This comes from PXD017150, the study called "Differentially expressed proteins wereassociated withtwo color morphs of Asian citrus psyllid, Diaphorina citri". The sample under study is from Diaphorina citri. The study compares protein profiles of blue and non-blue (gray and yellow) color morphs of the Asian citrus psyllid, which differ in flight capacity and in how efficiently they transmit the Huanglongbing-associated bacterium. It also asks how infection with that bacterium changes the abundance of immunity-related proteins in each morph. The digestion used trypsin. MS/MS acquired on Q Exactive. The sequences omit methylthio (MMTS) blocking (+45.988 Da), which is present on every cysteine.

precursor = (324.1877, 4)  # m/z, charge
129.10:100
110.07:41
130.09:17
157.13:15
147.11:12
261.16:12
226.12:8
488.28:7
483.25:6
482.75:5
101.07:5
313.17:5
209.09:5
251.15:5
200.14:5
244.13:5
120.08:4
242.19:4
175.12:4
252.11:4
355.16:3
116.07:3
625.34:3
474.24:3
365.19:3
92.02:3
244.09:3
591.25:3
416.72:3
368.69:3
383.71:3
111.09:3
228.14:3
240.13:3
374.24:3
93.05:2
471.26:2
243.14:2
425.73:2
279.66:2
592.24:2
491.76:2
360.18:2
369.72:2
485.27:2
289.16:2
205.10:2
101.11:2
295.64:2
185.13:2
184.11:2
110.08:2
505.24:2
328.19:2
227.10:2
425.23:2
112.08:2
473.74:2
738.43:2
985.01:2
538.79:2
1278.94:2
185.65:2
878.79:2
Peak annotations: 147.11 (y1 +K) | 261.16 (y2 +N) | 374.24 (y3 +I) | 488.28 (y4 +N) | 625.34 (y5 +H) | 313.17 (y5^2+) | 738.43 (y6 +L) | 369.72 (y6^2+) | 185.13 (b2 +AL) | 129.10 (y1-H2O) | 130.09 (y1-NH3) | 243.14 (y2-H2O) | 244.13 (y2-NH3) | 471.26 (y4-NH3) | 482.75 (y8-NH3^2+) | 157.13 (a2) | 365.19 (internal-LHN) | 485.27 (internal-LKQD) | 101.07 (immonium Q) | 101.11 (immonium K) | 110.07 (immonium H) | 483.25 (y8-NH3^2+ iso1)
Possible peptides:
1. ALKQDLHNINK - almost certain, 99%
Formula: C56H96N18O17 | Monoisotopic mass: 1292.7201 Da | Precursor error: +1.2 ppm | Bond coverage: 7 of 10 | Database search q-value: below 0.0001 | Protein match: Uncharacterized protein LOC103508016 (LOC103508016, A0A1S3CZ45) | Taxon: Diaphorina citri | Measured neutral mass: 1292.722 Da | Residues whose order the peaks leave open: A1-L2, K3-D5